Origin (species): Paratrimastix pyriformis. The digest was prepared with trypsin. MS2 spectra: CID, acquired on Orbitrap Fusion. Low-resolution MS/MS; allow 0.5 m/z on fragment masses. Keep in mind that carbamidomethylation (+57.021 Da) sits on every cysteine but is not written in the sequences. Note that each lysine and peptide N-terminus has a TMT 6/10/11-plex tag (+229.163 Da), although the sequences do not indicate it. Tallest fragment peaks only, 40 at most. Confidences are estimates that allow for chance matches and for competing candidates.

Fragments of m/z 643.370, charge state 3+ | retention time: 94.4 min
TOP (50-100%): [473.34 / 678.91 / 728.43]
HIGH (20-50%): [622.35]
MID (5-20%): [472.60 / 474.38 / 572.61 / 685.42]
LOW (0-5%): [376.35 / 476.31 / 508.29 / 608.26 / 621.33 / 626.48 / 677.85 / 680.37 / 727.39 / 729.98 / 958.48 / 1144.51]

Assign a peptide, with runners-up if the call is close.
VM(ox)PADAQGEVLVPK (firm)

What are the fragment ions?
473.34: y2 | 474.38: y2+i | 476.31: b2 | 572.61: y3 or b9^2 | 622.35: b10^2 | 685.42: y4 | 727.39: y12^2 | 728.43: b12^2 | 958.48: b7 | 1144.51: b9

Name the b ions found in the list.
b2, b7, b9, b10 and b12.

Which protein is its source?
NADPH-dependent oxidoreductase (PAPYR_896, A0ABQ8UXJ1), residues 148 to 161.

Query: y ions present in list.
y2, y4 and y12.